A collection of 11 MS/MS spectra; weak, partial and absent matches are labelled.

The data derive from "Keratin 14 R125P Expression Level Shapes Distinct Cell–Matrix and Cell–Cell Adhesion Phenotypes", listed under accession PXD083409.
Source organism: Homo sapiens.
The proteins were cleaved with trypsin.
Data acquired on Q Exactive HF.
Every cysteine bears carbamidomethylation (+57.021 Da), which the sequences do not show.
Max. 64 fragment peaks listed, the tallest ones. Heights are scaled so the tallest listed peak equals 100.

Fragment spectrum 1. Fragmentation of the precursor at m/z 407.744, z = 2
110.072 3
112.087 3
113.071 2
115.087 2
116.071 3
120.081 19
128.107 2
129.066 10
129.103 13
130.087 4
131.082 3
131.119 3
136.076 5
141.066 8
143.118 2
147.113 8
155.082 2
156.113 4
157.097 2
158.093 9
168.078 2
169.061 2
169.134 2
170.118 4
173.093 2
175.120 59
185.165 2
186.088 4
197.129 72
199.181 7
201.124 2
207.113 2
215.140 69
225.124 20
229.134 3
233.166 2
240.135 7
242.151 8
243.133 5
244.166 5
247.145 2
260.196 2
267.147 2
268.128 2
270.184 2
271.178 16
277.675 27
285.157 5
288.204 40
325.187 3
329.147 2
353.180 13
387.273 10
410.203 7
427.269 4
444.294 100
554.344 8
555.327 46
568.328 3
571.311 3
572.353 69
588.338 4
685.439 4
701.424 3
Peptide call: ELQGVLR
ID confidence: confident, 99%
Could also be: none
Modifications: none
Precursor neutral mass: 813.473 Da
Explained peaks: 112.087 [immonium R-NH3]; 129.103 [GV-CO internal]; 157.097 [GV internal]; 158.093 [y1-NH3]; 175.120 [y1]; 186.088 [QG internal]; 215.140 [a2]; 225.124 [b2-H2O]; 242.151 [LQ internal]; 243.133 [b2]; 270.184 [GVL internal]; 271.178 [y2-NH3]; 285.157 [QGV internal]; 288.204 [y2]; 353.180 [b3-H2O]; 387.273 [y3]; 410.203 [b4-H2O]; 427.269 [y4-NH3]; 444.294 [y4]; 555.327 [y5-NH3]; 572.353 [y5]; 685.439 [y6]

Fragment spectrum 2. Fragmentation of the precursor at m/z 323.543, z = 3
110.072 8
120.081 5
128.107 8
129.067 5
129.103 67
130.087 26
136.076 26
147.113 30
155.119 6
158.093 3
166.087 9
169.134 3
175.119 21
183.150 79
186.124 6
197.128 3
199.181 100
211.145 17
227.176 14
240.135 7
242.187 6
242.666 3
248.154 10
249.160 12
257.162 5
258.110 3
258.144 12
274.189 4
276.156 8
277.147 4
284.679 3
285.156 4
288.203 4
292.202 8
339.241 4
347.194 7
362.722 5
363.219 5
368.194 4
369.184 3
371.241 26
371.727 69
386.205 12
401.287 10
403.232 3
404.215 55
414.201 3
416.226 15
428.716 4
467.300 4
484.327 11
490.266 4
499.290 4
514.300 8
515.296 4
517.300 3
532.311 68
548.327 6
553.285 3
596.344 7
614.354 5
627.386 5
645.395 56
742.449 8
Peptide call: LLPLKGAEK
ID confidence: confident, 99%
Could also be: none
Modifications: none
Precursor neutral mass: 967.607 Da
Explained peaks: 129.067 [GA internal]; 129.103 [y1-H2O]; 130.087 [y1-NH3]; 147.113 [y1]; 183.150 [LP-CO internal]; 186.124 [KG internal]; 199.181 [a2]; 211.145 [LP internal]; 227.176 [b2]; 242.187 [LK internal]; 248.154 [y7³⁺]; 257.162 [KGA internal]; 258.110 [GAE internal]; 258.144 [y2-H2O]; 276.156 [y2]; 339.241 [PLK internal]; 347.194 [y3]; 362.722 [y7-H2O²⁺]; 371.727 [y7²⁺]; 386.205 [y4-H2O]; 404.215 [y4]; 467.300 [PLKGA internal]; 514.300 [y5-H2O]; 532.311 [y5]; 596.344 [PLKGAE internal]; 627.386 [y6-H2O]; 645.395 [y6]; 742.449 [y7]

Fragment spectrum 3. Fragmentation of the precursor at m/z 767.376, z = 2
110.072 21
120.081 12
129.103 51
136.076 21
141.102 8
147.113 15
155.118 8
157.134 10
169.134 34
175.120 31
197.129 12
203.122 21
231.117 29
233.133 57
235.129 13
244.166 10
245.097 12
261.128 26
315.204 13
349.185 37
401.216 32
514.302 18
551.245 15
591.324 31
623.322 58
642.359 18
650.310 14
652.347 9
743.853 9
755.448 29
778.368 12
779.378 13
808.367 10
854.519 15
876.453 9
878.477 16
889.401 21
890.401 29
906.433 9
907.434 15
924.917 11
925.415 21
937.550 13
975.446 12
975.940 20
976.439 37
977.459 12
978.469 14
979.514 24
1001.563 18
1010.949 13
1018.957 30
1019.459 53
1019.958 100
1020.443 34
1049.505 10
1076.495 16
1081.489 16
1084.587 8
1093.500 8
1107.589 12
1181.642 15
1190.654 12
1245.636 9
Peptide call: SSNPM[Oxidation]M[Oxidation]VLQLPER
ID confidence: confident, 99%
Could also be: none
Modifications: oxidation on M5 and oxidation on M6
Precursor neutral mass: 1532.737 Da
Explained peaks: 175.120 [y1]; 401.216 [y3]; 514.302 [y4]; 591.324 [y10-CH4SO²⁺]; 623.322 [y10²⁺]; 642.359 [y5]; 755.448 [y6]; 854.519 [y7]; 937.550 [y8-CH4SO]; 1020.443 [b9]; 1084.587 [y9-CH4SO]; 1181.642 [y10-CH4SO]; 1245.636 [y10]

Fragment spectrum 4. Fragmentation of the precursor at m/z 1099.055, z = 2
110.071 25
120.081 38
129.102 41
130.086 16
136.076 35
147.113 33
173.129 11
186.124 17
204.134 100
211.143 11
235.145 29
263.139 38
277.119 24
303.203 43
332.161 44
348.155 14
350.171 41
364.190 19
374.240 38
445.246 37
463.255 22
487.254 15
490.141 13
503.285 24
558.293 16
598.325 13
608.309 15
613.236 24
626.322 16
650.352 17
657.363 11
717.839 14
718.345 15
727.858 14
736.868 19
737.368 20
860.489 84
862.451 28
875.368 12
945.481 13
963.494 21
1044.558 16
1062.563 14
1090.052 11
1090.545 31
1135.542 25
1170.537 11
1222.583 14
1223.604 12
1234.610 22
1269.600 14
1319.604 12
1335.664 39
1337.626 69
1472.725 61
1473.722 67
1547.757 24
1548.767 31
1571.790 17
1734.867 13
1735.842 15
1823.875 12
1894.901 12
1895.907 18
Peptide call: VYSIYVHTVCDPLFEAVGK
ID confidence: confident, 99%
Could also be: none
Modifications: only the fixed ones
Precursor neutral mass: 2196.095 Da
Explained peaks: 110.071 [immonium H]; 120.081 [immonium F]; 129.102 [y1-H2O]; 130.086 [y1-NH3]; 136.076 [immonium Y]; 147.113 [y1]; 186.124 [y2-H2O]; 204.134 [y2]; 211.143 [PL internal]; 235.145 [a2]; 263.139 [b2]; 277.119 [FE internal]; 303.203 [y3]; 332.161 [b3-H2O]; 348.155 [FEA internal]; 350.171 [b3]; 364.190 [YSI internal]; 374.240 [y4]; 445.246 [b4-H2O]; 463.255 [b4]; 487.254 [PLFE internal]; 503.285 [y5]; 558.293 [PLFEA internal]; 598.325 [a5]; 608.309 [b5-H2O]; 626.322 [b5]; 650.352 [y6]; 657.363 [PLFEAV internal]; 717.839 [b12²⁺]; 718.345 [b12²⁺ 13C]; 727.858 [y13-H2O²⁺]; 736.868 [y13²⁺]; 737.368 [y13²⁺ 13C]; 860.489 [y8]; 862.451 [b7]; 945.481 [b8-H2O]; 963.494 [b8]; 1044.558 [b9-H2O]; 1062.563 [b9]; 1090.052 [precursor-H2O²⁺]; 1090.545 [precursor-NH3²⁺]; 1135.542 [y10]; 1222.583 [b10]; 1234.610 [y11]; 1319.604 [b11-H2O]; 1335.664 [y12]; 1337.626 [b11]; 1472.725 [y13]; 1473.722 [y13 13C]; 1547.757 [b13]; 1548.767 [b13 13C]; 1571.790 [y14]; 1734.867 [y15]; 1823.875 [b15]; 1894.901 [b16]; 1895.907 [b16 13C]

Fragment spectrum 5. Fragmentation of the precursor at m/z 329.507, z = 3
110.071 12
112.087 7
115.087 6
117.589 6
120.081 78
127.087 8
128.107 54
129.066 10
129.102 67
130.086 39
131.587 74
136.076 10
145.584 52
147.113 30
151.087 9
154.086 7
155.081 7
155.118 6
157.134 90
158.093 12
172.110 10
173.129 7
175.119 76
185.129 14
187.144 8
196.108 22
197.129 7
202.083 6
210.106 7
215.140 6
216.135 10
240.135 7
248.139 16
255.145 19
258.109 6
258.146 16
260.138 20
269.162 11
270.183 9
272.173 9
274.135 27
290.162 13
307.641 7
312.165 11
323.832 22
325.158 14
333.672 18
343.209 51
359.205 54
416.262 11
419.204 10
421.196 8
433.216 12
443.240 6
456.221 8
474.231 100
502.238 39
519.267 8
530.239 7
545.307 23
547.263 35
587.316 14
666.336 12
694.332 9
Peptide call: VLCSSPAPR
ID confidence: tentative, 55%
Could also be: something else, tentative, 45%
Precursor neutral mass: 985.499 Da
Explained peaks: 112.087 [immonium R-NH3]; 158.093 [y1-NH3]; 172.110 [y3²⁺]; 175.119 [y1]; 255.145 [y2-NH3]; 272.173 [y2]; 323.832 [precursor-NH3³⁺]; 343.209 [y3]; 547.263 [b5]

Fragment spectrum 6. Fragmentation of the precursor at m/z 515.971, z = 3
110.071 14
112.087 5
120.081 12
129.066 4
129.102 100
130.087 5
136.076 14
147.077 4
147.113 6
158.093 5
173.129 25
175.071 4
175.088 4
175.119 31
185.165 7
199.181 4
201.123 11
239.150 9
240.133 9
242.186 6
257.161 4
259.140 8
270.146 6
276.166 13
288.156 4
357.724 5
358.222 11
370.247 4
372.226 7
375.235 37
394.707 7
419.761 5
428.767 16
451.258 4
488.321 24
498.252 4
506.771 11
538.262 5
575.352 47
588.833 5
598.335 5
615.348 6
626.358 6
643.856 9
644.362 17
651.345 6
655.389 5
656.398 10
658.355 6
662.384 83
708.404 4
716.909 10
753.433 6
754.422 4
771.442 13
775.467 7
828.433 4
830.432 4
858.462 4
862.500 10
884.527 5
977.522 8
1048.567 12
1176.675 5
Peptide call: IKQKADSLSSLVTR
ID confidence: confident, 99%
Could also be: none
Modifications: none
Precursor neutral mass: 1544.891 Da
Explained peaks: 112.087 [immonium R-NH3]; 147.077 [SS-CO internal]; 158.093 [y1-NH3]; 173.129 [SL-CO internal]; 175.071 [SS internal]; 175.119 [y1]; 201.123 [SL internal]; 242.186 [b2]; 257.161 [KQ internal]; 259.140 [y2-NH3]; 270.146 [SLS-H2O internal]; 276.166 [y2]; 288.156 [SLS internal]; 370.247 [b3]; 375.235 [y3]; 488.321 [y4]; 575.352 [y5]; 588.833 [y11²⁺]; 643.856 [y12-H2O²⁺]; 662.384 [y6]; 708.404 [y13-NH3²⁺]; 716.909 [y13²⁺]; 753.433 [b7-H2O]; 771.442 [b7]; 775.467 [y7]; 862.500 [y8]; 884.527 [b8]; 977.522 [y9]; 1048.567 [y10]

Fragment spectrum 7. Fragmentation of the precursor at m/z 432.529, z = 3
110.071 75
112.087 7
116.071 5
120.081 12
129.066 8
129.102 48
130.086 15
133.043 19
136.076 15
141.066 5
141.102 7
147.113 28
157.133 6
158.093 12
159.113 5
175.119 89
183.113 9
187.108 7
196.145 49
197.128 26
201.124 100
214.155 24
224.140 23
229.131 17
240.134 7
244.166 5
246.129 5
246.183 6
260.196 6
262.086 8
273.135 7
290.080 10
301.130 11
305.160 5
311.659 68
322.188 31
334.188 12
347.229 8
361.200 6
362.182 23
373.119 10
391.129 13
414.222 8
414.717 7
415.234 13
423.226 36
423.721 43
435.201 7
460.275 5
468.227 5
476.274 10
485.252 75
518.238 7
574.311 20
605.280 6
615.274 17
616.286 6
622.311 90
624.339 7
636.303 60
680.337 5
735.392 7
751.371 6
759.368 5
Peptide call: DRVEDVM[Oxidation]MER
ID confidence: fairly confident, 85%
Could also be: DRVEDVMM[Oxidation]ER, doubtful, 5%
Same sequence; the site is what is uncertain.
Modifications: oxidation on M7
Precursor neutral mass: 1294.565 Da
Explained peaks (first sequence): 112.087 [immonium R-NH3]; 158.093 [y1-NH3]; 175.119 [y1]; 435.201 [y3]; 518.238 [y4-CH4SO]; 615.274 [b5]

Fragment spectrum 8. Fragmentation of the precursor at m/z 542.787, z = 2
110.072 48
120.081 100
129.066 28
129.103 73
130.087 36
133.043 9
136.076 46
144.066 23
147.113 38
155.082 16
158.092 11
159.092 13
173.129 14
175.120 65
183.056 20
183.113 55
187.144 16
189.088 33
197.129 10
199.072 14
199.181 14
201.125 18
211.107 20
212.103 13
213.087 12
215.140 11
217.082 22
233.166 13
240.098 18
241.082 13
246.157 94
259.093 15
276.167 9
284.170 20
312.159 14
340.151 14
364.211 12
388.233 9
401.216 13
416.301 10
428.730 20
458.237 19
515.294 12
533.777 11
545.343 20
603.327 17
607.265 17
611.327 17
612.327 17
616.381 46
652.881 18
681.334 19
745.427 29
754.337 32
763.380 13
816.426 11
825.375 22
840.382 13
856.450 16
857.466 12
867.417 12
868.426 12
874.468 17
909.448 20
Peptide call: [Gln->pyro-Glu]-QVEEAERLK
ID confidence: confident, 99%
Could also be: none
Modifications: cyclisation to pyroglutamate on the N-terminus
Precursor neutral mass: 1083.559 Da
Explained peaks: 129.103 [y1-H2O]; 130.087 [y1-NH3]; 147.113 [y1]; 183.113 [a2]; 211.107 [b2]; 312.159 [a3]; 340.151 [b3]; 364.211 [y6-H2O²⁺]; 416.301 [y3]; 428.730 [y7-H2O²⁺]; 533.777 [precursor-H2O²⁺]; 545.343 [y4]; 616.381 [y5]; 745.427 [y6]; 825.375 [b7]; 856.450 [y7-H2O]; 874.468 [y7]

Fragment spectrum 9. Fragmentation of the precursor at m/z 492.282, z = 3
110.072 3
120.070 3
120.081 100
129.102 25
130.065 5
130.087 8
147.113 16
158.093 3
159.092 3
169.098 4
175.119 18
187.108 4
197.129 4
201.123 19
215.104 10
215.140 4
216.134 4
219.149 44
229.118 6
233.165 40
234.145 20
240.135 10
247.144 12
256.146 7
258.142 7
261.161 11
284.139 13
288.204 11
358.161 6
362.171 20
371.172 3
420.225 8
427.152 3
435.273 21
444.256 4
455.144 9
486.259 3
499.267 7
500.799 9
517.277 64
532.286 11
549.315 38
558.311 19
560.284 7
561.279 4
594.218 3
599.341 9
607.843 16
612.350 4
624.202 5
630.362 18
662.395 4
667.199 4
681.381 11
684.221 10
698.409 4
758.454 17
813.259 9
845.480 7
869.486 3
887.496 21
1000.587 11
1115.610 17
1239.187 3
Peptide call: IFVDIEKLPWSK
ID confidence: confident, 99%
Could also be: none
Modifications: none
Precursor neutral mass: 1473.824 Da
Explained peaks: 120.081 [immonium F]; 129.102 [y1-H2O]; 130.087 [y1-NH3]; 147.113 [y1]; 159.092 [immonium W]; 187.108 [VD-CO internal]; 201.123 [DI-CO internal]; 215.104 [VD internal]; 216.134 [y2-H2O]; 219.149 [FV-CO internal]; 229.118 [DI internal]; 233.165 [a2]; 234.145 [y2]; 247.144 [FV internal]; 256.146 [PW-CO internal]; 261.161 [b2]; 284.139 [PW internal]; 358.161 [DIE internal]; 362.171 [FVD internal]; 371.172 [PWS internal]; 420.225 [y3]; 444.256 [y7²⁺]; 486.259 [DIEK internal]; 499.267 [y4-H2O]; 500.799 [y8²⁺]; 517.277 [y4]; 558.311 [y9²⁺]; 607.843 [y10²⁺]; 612.350 [y5-H2O]; 630.362 [y5]; 681.381 [y11²⁺]; 758.454 [y6]; 845.480 [b7]; 869.486 [y7-H2O]; 887.496 [y7]; 1000.587 [y8]; 1115.610 [y9]

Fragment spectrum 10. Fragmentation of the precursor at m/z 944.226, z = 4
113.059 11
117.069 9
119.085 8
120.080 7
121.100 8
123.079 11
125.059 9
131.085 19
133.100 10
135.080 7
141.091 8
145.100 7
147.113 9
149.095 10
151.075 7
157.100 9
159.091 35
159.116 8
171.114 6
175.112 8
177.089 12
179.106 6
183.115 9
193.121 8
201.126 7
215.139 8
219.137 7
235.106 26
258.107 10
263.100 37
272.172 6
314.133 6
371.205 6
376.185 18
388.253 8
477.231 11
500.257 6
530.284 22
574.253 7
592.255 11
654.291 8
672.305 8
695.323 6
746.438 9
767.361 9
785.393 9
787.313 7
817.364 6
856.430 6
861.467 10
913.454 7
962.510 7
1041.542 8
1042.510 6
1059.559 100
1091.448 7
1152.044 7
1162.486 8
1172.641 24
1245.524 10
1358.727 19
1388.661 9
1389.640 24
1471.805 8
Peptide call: DFLTDPDTDAATIQEVSEAVLALWLPTDSATVLQK
ID confidence: fairly confident, 90%
Could also be: none
Modifications: none
Precursor neutral mass: 3772.875 Da
Explained peaks: 120.080 [immonium F]; 147.113 [y1]; 159.091 [immonium W]; 171.114 [AV internal]; 215.139 [LT internal]; 235.106 [a2]; 258.107 [QE internal]; 263.100 [b2]; 314.133 [TDP internal]; 371.205 [ALW internal]; 376.185 [b3]; 388.253 [y3]; 477.231 [b4]; 530.284 [y10²⁺]; 574.253 [b5-H2O]; 592.255 [b5]; 746.438 [y7]; 861.467 [y8]; 962.510 [y9]; 1041.542 [y10-H2O]; 1059.559 [y10]; 1091.448 [b10]; 1162.486 [b11]; 1172.641 [y11]; 1245.524 [b12-H2O]; 1358.727 [y12]; 1471.805 [y13]

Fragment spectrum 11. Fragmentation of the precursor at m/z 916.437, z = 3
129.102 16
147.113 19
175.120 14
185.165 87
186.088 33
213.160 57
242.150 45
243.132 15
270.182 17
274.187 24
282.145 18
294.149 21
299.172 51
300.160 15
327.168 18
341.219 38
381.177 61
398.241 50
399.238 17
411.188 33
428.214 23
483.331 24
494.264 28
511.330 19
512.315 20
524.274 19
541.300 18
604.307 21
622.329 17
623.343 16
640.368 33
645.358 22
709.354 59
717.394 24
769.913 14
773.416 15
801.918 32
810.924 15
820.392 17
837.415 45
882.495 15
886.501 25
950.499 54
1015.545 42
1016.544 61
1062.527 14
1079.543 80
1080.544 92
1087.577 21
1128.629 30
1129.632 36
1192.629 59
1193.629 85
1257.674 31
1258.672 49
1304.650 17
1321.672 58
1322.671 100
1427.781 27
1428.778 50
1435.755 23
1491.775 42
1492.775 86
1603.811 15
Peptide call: LQM[Oxidation]EAGLCEEQLNQADALLQSDVR
ID confidence: fairly confident, 90%
Could also be: none
Modifications: oxidation on M3
Precursor neutral mass: 2746.289 Da
Explained peaks: 175.120 [y1]; 242.150 [b2]; 274.187 [y2]; 604.307 [y5]; 717.394 [y6]; 1016.544 [y9]; 1087.577 [y10]